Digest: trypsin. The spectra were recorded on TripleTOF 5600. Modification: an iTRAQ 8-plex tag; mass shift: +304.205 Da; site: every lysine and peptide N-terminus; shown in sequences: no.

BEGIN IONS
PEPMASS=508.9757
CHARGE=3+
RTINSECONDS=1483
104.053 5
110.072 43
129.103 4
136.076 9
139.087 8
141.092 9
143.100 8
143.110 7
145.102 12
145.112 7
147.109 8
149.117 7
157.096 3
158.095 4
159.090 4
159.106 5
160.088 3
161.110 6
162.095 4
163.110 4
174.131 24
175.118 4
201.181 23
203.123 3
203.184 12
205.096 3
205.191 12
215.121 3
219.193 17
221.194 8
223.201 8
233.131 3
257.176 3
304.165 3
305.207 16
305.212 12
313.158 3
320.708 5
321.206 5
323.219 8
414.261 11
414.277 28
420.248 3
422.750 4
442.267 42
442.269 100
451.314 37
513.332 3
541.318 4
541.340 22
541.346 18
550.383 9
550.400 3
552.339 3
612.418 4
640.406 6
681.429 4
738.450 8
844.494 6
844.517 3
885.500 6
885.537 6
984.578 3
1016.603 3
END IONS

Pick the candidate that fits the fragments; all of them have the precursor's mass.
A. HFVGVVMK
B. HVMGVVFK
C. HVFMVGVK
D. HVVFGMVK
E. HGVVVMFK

D, peptide HVVFGMVK.

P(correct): 0.99
Peak annotations: 442.27 [b1]; 110.07 [H immonium]; 451.31 [y1]; 414.28 [a1]; 541.34 [b2]; 305.21 [whole tag]; 550.38 [y2]; 738.45 [y4]; 885.50 [y5]; 844.49 [b5]; 640.41 [b3]; 320.71 [b3^2+]; 104.05 [M immonium]; 422.75 [b5^2+]; 612.42 [a3]; 681.43 [y3]; 205.10 [internal FG]; 304.17 [internal VFG]; 984.58 [y6]